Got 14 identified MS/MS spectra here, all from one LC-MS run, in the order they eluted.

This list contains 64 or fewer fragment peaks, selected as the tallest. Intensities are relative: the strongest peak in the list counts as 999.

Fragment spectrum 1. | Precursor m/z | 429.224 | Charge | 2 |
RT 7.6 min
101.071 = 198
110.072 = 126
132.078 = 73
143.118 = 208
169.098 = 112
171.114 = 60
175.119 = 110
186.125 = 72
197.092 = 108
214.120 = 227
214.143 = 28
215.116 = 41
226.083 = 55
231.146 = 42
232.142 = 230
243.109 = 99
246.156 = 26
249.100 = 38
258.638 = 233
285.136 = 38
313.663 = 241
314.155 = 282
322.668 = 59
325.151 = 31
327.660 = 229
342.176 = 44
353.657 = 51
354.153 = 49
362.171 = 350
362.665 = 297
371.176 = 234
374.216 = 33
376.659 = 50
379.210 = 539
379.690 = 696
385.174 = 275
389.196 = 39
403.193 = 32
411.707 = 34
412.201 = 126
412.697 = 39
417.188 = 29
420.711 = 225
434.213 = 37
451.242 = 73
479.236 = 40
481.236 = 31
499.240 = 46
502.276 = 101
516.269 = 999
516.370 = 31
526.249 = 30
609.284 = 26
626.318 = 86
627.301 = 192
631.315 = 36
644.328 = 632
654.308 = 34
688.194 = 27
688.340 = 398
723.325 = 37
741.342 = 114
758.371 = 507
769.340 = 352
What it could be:
- VNQHFGR [confident]
Order not fixed by the main ion series: none
Peak labels:
101.071	immonium Q
110.072	immonium H
175.119	y_1
186.125	a_2
197.092	b_2-NH3
214.120	b_2
215.116	y_2-NH3
232.142	y_2
243.109	internal NQ
258.638	y_4++
285.136	internal HF
314.155	y_5-NH3++
322.668	y_5++
325.151	b_3-NH3
342.176	b_3
371.176	y_6-NH3++
379.210	y_3
379.690	y_6++
420.711	prec-NH3++
451.242	a_4
479.236	b_4
499.240	y_4-NH3
516.269	y_4
609.284	b_5-NH3
627.301	y_5-NH3
644.328	y_5
741.342	y_6-NH3
758.371	y_6

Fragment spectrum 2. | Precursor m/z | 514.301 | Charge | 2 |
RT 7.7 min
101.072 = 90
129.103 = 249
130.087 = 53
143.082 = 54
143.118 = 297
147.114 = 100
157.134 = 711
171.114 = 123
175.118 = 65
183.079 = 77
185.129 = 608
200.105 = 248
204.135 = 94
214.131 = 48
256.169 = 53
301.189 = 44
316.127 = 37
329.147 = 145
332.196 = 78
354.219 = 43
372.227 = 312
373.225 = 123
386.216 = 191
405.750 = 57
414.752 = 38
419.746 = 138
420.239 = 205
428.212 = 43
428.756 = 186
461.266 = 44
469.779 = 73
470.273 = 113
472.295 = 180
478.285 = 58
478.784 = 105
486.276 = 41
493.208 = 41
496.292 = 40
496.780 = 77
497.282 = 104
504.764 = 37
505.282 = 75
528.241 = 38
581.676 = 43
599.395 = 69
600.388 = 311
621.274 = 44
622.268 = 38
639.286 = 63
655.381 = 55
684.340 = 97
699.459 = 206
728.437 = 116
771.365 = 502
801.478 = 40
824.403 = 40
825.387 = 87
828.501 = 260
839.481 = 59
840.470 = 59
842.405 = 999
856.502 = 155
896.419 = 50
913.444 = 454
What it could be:
- AQEVKVTPR [confident]
From protein: UDP-N-acetylmuramoyl-L-alanyl-D-glutamate--2,6-diaminopimelate ligase (murE, A0A1M6CC27)
Order not fixed by the main ion series: T7-P8
Peak labels:
101.072	immonium Q
175.118	y_1
183.079	b_2-NH3
200.105	b_2
329.147	b_3
373.225	y_3
405.750	y_7-H2O++
414.752	y_7++
428.212	b_4
469.779	y_8-H2O++
470.273	y_8-NH3++
472.295	y_4
478.784	y_8++
600.388	y_5
655.381	b_6
699.459	y_6
828.501	y_7

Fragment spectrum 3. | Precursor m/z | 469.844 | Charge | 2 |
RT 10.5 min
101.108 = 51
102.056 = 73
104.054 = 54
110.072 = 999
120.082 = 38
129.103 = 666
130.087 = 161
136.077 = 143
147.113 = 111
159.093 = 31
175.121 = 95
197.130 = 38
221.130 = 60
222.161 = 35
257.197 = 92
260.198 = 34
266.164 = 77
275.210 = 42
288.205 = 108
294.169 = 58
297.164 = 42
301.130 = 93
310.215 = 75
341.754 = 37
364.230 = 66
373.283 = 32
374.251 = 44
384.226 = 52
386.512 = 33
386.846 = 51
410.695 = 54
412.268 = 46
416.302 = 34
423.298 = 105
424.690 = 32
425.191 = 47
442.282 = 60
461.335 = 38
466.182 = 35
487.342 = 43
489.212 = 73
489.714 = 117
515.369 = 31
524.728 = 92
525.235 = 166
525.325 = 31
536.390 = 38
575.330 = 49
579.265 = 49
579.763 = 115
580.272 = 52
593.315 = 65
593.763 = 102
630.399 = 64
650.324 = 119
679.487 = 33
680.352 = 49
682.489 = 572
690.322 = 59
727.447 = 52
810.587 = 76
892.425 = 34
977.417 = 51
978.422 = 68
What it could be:
- KKPVIILK [probable]
Order not fixed by the main ion series: P3-I5
Peak labels:
101.108	a_1
129.103	y_1-H2O
130.087	y_1-NH3
147.113	y_1
257.197	b_2
260.198	y_2
373.283	y_3
461.335	prec-NH3++
679.487	b_6
682.489	y_6
810.587	y_7

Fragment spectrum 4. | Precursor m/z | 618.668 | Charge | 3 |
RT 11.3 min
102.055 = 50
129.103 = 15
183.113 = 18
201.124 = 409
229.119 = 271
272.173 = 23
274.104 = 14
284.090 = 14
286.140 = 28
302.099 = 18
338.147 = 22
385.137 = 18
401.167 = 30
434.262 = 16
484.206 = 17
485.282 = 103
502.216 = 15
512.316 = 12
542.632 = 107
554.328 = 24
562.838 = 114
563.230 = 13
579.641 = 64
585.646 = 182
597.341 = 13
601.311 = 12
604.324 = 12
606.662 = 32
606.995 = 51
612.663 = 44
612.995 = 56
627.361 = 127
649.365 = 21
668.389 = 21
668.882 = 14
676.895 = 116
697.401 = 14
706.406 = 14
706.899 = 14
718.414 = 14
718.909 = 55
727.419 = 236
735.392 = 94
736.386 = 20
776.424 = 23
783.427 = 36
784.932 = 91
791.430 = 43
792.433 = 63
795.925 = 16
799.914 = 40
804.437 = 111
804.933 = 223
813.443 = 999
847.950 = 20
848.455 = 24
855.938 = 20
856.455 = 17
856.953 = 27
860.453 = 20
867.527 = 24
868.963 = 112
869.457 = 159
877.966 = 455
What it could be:
- VEGDTVETRPIAGTRPR [confident]
From protein: Anthranilate synthase component 1 (SAMN02745219_02008, A0A1M6HGA7)
Order not fixed by the main ion series: P10-R15, P16-R17
Peak labels:
102.055	immonium E
201.124	a_2
229.119	b_2
272.173	y_2
274.104	internal GDT
284.090	internal EGD-H2O
286.140	b_3
302.099	internal EGD
401.167	b_4
434.262	y_8++
484.206	b_5-H2O
502.216	b_5
512.316	y_9++
542.632	y_15+++
554.328	y_10-NH3++
562.838	y_10++
585.646	y_16+++
612.663	prec-H2O+++
612.995	prec-NH3+++
627.361	y_11++
676.895	y_12++
718.414	y_13-H2O++
718.909	y_13-NH3++
727.419	y_13++
776.424	y_14-NH3++
784.932	y_14++
804.437	y_15-H2O++
804.933	y_15-NH3++
813.443	y_15++
867.527	y_8
868.963	y_16-H2O++
869.457	y_16-NH3++
877.966	y_16++

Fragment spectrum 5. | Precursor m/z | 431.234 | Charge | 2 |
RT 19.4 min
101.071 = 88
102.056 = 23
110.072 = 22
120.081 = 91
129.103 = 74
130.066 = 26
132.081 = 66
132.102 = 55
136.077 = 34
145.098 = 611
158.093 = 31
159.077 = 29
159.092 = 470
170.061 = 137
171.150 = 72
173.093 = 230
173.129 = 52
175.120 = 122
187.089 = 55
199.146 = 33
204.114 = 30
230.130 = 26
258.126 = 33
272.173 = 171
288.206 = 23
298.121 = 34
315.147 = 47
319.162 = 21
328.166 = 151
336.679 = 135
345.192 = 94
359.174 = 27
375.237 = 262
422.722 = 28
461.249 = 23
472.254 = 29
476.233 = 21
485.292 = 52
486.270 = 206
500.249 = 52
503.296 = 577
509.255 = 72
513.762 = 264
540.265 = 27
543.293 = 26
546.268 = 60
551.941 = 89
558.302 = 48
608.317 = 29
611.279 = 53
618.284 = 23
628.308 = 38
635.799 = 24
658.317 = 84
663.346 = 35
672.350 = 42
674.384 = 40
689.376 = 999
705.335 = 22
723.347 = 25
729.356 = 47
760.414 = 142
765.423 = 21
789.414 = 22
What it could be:
- TAWQSLR [confident]
From protein: NADH-quinone oxidoreductase subunit F (SAMN02745219_01617, A0A1M6G3T9)
Order not fixed by the main ion series: none
Peak labels:
101.071	immonium Q
145.098	a_2
158.093	y_1-NH3
159.092	immonium W
173.093	b_2
175.120	y_1
230.130	internal AW-CO
258.126	internal AW
288.206	y_2
315.147	internal WQ
336.679	y_5-NH3++
345.192	y_5++
359.174	b_3
375.237	y_3
422.722	prec-NH3++
486.270	y_4-NH3
503.296	y_4
672.350	y_5-NH3
689.376	y_5
760.414	y_6

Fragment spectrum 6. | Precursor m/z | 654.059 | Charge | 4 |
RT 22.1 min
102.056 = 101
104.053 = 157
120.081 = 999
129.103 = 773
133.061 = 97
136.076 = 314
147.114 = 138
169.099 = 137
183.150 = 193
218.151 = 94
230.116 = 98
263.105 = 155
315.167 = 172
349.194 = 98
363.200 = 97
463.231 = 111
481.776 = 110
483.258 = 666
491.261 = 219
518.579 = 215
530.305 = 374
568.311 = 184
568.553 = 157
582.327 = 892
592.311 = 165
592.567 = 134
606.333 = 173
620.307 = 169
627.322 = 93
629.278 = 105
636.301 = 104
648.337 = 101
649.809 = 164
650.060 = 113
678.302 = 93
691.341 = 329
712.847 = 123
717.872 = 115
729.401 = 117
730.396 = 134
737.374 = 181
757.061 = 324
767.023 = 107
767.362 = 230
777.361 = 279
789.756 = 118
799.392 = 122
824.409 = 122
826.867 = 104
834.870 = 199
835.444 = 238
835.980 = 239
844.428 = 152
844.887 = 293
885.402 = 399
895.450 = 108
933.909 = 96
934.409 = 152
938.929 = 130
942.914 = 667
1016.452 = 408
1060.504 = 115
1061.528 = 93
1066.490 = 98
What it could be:
- KGEPVVFDTDEQPMDTSMEKMAK [probable]
From protein: Acetyl-CoA acetyltransferase (SAMN02745219_02855, A0A1M6KEG7)
Order not fixed by the main ion series: K1-E3, P4-D15, E19-K20
Peak labels:
102.056	immonium E
104.053	immonium M
120.081	immonium F
129.103	y_1-H2O
147.114	y_1
169.099	b_2-NH3
218.151	y_2
315.167	b_3
349.194	y_3
463.231	y_8++
606.333	y_5
649.809	prec-NH3++++
650.060	prec-NH3++++ isotope
712.847	b_13-H2O++
737.374	y_6
767.023	y_20+++
767.362	y_20+++ isotope
824.409	y_7
844.887	b_15++
938.929	b_17++

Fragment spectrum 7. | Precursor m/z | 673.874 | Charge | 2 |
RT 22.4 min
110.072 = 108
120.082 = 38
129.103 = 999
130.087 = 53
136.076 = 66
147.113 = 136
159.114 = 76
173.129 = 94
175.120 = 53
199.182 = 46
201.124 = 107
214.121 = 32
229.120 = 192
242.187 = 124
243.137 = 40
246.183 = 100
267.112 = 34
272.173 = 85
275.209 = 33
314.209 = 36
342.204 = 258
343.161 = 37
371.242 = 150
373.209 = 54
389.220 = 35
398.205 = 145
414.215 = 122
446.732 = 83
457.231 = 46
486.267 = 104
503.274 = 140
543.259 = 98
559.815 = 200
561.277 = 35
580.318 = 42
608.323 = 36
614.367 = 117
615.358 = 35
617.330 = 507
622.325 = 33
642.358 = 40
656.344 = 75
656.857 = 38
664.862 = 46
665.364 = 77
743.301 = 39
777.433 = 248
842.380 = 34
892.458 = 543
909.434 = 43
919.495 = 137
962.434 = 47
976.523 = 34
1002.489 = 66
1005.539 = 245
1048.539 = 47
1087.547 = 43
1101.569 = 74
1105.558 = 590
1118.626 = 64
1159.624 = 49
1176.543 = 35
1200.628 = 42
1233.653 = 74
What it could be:
- IDIIDYKDVPR [confident]
From protein: Small ribosomal subunit protein bS18 (rpsR, A0A1M6D4E3)
Order not fixed by the main ion series: none
Peak labels:
136.076	immonium Y
175.120	y_1
201.124	a_2
229.120	b_2
272.173	y_2
314.209	a_3
342.204	b_3
371.242	y_3
389.220	y_6++
446.732	y_7++
457.231	internal DIID
486.267	y_4
503.274	y_8++
559.815	y_9++
608.323	y_10-H2O++
614.367	y_5
617.330	y_10++
664.862	prec-H2O++
665.364	prec-NH3++
777.433	y_6
892.458	y_7
1005.539	y_8
1118.626	y_9
1233.653	y_10

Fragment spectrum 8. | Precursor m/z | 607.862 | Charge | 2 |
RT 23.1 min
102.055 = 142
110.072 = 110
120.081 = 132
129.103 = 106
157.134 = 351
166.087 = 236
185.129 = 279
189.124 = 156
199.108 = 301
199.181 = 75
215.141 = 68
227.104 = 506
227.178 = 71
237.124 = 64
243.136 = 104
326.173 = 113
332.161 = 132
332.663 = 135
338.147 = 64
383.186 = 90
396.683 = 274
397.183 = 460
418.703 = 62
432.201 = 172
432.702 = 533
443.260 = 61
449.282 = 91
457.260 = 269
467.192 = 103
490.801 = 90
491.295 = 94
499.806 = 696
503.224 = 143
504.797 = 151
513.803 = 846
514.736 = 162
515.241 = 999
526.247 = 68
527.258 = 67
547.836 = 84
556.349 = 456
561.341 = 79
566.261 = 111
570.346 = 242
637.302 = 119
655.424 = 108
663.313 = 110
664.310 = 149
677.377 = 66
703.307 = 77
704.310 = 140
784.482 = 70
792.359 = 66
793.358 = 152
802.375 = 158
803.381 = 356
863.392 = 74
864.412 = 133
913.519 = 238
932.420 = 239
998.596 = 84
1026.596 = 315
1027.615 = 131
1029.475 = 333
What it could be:
- LRGKTVEELLG [probable]
From protein: Small ribosomal subunit protein uS5 (rpsE, A0A1M6G9G6)
Order not fixed by the main ion series: L1-T5
Peak labels:
102.055	immonium E
189.124	y_2
457.260	b_8++
504.797	b_9-H2O++
513.803	b_9++
556.349	b_5
561.341	b_10-H2O++
570.346	b_10++
655.424	b_6
784.482	b_7
913.519	b_8
1026.596	b_9

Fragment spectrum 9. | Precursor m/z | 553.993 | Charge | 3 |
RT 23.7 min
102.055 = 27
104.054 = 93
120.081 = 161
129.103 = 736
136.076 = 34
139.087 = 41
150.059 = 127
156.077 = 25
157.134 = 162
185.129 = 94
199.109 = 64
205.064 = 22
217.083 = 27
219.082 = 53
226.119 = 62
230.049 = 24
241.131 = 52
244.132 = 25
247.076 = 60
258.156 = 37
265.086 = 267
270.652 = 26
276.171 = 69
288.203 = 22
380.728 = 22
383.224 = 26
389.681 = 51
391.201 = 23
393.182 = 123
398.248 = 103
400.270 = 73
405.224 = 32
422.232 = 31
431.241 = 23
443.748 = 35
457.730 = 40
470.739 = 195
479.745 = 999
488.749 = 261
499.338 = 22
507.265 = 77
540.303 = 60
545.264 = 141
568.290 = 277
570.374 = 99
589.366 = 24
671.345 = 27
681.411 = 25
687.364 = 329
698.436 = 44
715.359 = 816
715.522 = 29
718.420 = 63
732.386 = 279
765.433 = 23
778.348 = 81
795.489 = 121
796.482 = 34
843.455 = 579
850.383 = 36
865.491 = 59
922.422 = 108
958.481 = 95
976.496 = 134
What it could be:
- KAIYIEFPQAVPKR [probable]
Order not fixed by the main ion series: K1-E6, P12-R14
Peak labels:
102.055	immonium E
120.081	immonium F
136.076	immonium Y
398.248	y_7++
400.270	y_3
499.338	y_4
570.374	y_5
681.411	y_6-NH3
698.436	y_6
718.420	b_6
795.489	y_7
865.491	b_7

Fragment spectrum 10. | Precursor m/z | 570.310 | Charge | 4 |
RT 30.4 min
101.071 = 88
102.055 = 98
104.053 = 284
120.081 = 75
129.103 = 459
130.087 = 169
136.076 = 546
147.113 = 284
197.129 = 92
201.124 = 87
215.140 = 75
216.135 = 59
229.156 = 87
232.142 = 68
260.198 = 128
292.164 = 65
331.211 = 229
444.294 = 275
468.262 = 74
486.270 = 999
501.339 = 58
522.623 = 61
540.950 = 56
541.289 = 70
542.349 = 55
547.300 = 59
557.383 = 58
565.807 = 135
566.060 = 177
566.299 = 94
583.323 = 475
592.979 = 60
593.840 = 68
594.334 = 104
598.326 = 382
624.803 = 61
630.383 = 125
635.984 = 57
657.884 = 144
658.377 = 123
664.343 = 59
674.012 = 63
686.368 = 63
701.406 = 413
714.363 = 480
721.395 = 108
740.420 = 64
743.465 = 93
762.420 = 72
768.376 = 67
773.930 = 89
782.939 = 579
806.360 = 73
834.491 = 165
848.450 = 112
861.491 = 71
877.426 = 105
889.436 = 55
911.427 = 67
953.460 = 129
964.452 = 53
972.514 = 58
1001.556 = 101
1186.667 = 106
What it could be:
- LRTDPMYSKGKEELEQLLK [confident]
From protein: 1-deoxy-D-xylulose-5-phosphate synthase (dxs, A0A1M6I6A2)
Order not fixed by the main ion series: L1-D4, G10-K11
Peak labels:
101.071	immonium Q
102.055	immonium E
104.053	immonium M
129.103	y_1-H2O
130.087	y_1-NH3
136.076	immonium Y
147.113	y_1
216.135	internal SK
260.198	y_2
292.164	b_5++
468.262	b_4-H2O
486.270	b_4
501.339	y_4
565.807	prec-H2O++++
566.060	prec-NH3++++
566.299	b_5-NH3
583.323	b_5
593.840	y_10++
598.326	y_15+++
630.383	y_5
635.984	b_16+++
657.884	y_11++
686.368	a_6
701.406	y_12++
714.363	b_6
743.465	y_6
768.376	b_13++
773.930	y_13-H2O++
782.939	y_13++
848.450	y_14++
877.426	b_7
889.436	b_15++
953.460	b_16++
964.452	b_8
1001.556	y_8
1186.667	y_10

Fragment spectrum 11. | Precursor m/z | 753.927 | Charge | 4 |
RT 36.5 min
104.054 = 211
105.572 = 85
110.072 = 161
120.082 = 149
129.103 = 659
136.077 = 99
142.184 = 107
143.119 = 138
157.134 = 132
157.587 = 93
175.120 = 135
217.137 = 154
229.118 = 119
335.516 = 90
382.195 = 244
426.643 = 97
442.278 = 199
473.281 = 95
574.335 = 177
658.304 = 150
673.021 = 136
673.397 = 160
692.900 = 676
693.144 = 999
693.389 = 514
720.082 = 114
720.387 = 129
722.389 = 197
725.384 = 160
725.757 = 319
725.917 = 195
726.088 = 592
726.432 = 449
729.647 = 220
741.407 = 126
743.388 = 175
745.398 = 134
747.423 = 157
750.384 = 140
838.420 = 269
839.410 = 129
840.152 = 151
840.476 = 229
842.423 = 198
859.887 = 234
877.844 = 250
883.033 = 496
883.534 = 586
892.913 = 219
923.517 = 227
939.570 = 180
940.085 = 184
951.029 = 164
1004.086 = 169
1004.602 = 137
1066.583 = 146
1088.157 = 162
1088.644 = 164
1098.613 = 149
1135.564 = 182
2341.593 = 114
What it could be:
- IMHIDIDPAEIGKNVRVDIPLVGDVKR [probable]
From protein: Acetolactate synthase (SAMN02745219_01104, A0A1M6E5E3)
Order not fixed by the main ion series: I1-M2, D5-D7, P8-A9, G12-D18, P20-L21, G23-K26
Peak labels:
104.054	immonium M
110.072	immonium H
175.120	y_1
217.137	a_2
382.195	b_3
442.278	y_8++
574.335	y_5
673.021	b_18+++
673.397	y_6
725.757	y_20+++
726.088	y_20+++ isotope
838.420	b_7
840.152	y_23+++
877.844	y_24+++
883.033	y_16++
883.534	y_8
923.517	y_25+++
939.570	y_17++
1004.086	y_18++
1088.157	y_20++
1135.564	b_10

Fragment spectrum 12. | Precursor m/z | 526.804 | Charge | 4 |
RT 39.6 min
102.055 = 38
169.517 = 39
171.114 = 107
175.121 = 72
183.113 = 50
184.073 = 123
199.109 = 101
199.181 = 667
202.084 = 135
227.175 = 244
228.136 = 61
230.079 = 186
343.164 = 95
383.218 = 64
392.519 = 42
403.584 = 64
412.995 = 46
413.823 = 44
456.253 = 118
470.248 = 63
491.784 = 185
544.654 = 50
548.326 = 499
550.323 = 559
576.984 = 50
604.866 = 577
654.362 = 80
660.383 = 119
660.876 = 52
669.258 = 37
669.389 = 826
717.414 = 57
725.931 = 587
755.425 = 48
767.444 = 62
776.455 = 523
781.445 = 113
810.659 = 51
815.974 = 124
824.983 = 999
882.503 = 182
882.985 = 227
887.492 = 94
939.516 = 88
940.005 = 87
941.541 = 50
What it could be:
- ILNDPTLELLARTALSHAR [confident]
From protein: Delta-aminolevulinic acid dehydratase (SAMN02745219_03070, A0A1M6L797)
Order not fixed by the main ion series: T6-L7, A11-R12, A14-L15, H17-A18
Peak labels:
102.055	immonium E
171.114	internal PT-CO
175.121	y_1
199.109	internal PT
199.181	a_2
202.084	internal ND-CO
227.175	b_2
228.136	internal LN
230.079	internal ND
343.164	internal LND
383.218	y_3
403.584	y_11+++
456.253	b_4
470.248	y_4
491.784	y_9++
548.326	y_10++
550.323	y_15+++
604.866	y_11++
654.362	y_6
660.383	y_12-H2O++
660.876	y_12-NH3++
669.389	y_12++
717.414	b_13-NH3++
725.931	b_13++
755.425	y_7
767.444	b_7
776.455	y_14++
815.974	y_15-H2O++
824.983	y_15++
882.503	y_16++
939.516	y_17++

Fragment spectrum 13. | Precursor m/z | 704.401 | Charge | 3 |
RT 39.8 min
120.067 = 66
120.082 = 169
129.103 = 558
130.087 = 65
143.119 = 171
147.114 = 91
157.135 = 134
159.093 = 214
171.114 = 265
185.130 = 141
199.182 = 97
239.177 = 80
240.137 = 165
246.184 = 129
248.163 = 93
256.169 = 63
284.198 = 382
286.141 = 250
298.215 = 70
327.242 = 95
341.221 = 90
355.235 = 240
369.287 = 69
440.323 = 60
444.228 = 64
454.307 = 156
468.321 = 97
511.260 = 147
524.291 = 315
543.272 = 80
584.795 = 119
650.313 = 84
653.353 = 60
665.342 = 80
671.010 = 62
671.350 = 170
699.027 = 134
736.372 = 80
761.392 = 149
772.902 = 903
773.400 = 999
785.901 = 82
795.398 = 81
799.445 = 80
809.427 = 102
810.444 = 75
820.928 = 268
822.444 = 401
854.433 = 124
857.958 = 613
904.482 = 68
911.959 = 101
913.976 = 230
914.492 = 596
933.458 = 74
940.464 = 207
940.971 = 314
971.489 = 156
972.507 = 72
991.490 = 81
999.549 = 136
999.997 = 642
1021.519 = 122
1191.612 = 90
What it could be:
- IGIIAVPPRAAQDVADFMVK [confident]
From protein: Redox-sensing transcriptional repressor Rex (rex, A0A1M6L7M0)
Order not fixed by the main ion series: P7-D13, V14-D16, F17-M18
Peak labels:
120.082	immonium F
129.103	y_1-H2O
130.087	y_1-NH3
143.119	a_2
147.114	y_1
171.114	b_2
246.184	y_2
284.198	b_3
286.141	internal DVA
298.215	internal IIA
355.235	internal GIIA
440.323	a_5
468.321	b_5
524.291	y_4
772.902	y_14++
773.400	y_14++ isotope
809.427	y_7
822.444	y_15++
857.958	y_16++
914.492	y_17++
999.549	y_19++

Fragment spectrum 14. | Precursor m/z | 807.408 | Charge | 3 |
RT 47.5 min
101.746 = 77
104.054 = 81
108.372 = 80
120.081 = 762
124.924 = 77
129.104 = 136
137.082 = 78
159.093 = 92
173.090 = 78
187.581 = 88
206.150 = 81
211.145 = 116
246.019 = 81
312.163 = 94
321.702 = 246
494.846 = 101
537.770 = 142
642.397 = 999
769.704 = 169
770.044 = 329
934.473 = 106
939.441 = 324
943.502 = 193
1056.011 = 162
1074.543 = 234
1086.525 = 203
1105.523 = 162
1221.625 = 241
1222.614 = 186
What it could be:
- IPVDQEGAEFLFMWDPREIK [probable]
From protein: Fe-S oxidoreductase (SAMN02745219_02671, A0A1M6JQL7)
Order not fixed by the main ion series: I1-P2, D4-Q5, E6-E9, W14-D15, P16-K20
Peak labels:
104.054	immonium M
120.081	immonium F
129.104	y_1-H2O
159.093	immonium W
211.145	b_2
321.702	y_5++
537.770	y_8++
642.397	y_5
934.473	y_15++
939.441	b_9
943.502	y_7
1056.011	y_17++
1074.543	y_8
1086.525	b_10
1105.523	y_18++
1221.625	y_9

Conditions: The origin of the sample is Desulfofundulus sp. TPOSR. Protease: trypsin. Note that the data were acquired on Orbitrap Exploris 480 with HCD fragmentation.